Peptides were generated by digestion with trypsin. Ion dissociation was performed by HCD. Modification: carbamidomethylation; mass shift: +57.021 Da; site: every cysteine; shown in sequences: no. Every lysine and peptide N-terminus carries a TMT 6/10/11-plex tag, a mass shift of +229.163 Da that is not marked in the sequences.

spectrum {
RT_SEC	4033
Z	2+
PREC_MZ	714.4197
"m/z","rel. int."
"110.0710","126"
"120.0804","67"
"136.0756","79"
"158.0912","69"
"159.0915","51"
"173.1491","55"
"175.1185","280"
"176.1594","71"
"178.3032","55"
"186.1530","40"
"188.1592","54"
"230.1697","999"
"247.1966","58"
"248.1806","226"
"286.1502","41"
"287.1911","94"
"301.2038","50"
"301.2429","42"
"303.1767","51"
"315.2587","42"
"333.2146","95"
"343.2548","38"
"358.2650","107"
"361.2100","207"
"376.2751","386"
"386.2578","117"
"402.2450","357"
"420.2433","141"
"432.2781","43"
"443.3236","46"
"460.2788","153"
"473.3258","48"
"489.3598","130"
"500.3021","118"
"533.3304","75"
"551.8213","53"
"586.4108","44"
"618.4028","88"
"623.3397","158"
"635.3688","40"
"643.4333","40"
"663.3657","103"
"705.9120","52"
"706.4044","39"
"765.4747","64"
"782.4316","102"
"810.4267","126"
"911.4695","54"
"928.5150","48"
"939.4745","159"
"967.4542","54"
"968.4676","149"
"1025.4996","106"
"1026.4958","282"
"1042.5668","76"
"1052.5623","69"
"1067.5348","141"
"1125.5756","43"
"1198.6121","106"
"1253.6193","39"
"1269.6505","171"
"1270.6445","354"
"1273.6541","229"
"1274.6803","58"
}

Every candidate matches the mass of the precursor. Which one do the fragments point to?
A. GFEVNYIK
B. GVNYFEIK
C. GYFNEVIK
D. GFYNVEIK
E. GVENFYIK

B, sequence GVNYFEIK. Matched b and y fragment ions: 5 for A, 12 for B, 5 for C, 7 for D and 7 for E.

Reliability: very strong, 99%
Annotated peaks:
376.2751: y1
489.3598: y2
618.4028: y3
765.4747: y4
1042.5668: y6
287.1911: b1
386.2578: b2
500.3021: b3
663.3657: b4
810.4267: b5
939.4745: b6
1052.5623: b7
358.2650: a2
635.3688: a4
705.9120: parent-NH3++
120.0804: imm. F
136.0756: imm. Y
230.1697: cleaved tag